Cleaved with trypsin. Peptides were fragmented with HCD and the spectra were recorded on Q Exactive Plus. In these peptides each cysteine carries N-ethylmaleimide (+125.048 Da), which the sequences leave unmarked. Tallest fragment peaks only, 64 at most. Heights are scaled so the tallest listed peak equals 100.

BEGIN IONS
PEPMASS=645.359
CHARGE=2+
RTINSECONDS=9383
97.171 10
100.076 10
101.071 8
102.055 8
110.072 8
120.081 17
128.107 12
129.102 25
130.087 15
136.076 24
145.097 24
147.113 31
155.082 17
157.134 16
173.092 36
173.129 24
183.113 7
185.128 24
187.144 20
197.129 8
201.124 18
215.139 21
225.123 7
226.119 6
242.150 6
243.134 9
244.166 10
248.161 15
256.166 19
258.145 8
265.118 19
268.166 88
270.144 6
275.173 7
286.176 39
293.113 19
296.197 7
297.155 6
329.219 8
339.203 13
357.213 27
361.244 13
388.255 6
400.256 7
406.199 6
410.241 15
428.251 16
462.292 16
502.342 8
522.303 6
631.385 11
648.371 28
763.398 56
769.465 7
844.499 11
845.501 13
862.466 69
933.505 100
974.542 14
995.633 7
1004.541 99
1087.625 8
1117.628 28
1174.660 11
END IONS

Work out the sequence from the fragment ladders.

The precursor ion at m/z 645.359 carries charge 2+, so its neutral mass is 1288.703 Da.

From a start of water plus a proton (19.018), the y ions read from the C-terminal end:
y1 147.113: +128.095 = K
y2 248.161: +101.048 = T
y3 361.244: +113.083 = L/I
y4 462.292: +101.048 = T
y5 648.371: +186.079 = W
y6 763.398: +115.027 = D
y7 862.466: +99.068 = V
y8 933.505: +71.039 = A
y9 1004.541: +71.036 = A
y10 1117.628: +113.087 = L/I
How far from the last y ion to MH+? 172.08 = maybe A + T; order not shown

Starting from a proton (1.007), the b series reads from the N-terminus:
b2 173.092: +172.085 = maybe A + T; order not shown
b3 286.176: +113.084 = L/I
b4 357.213: +71.037 = A
b5 428.251: +71.038 = A

The steps fix (172.085 Da)LAAVDWTLTK, where a mass stands for residues that they leave open. Each L may be isoleucine.

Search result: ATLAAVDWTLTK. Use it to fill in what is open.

172.085 = AT (calculated 172.085)
Total: 1288.703 Da calculated, 1288.703 Da from the precursor.

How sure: 0.99
Assignments: y8 (933.505) | y9 (1004.541) | b3-H2O (268.166) | y7 (862.466) | y6 (763.398) | b3 (286.176) | b2 (173.092) | y1 (147.113) | y10 (1117.628) | y5 (648.371) | b4 (357.213) | y1-H2O (129.102) | internal LA (185.128) | a2 (145.097) | internal TL (215.139) | internal TL-CO (187.144) | internal LAA (256.166) | b2-H2O (155.082) | internal LA-CO (157.134) | y4 (462.292) | b5 (428.251) | y1-NH3 (130.087) | b5-H2O (410.241) | y2 (248.161) | y3 (361.244) | b4-H2O (339.203) | internal TL-H2O (197.129) | a4 (329.219) | a5 (400.256) | internal AAV (242.150)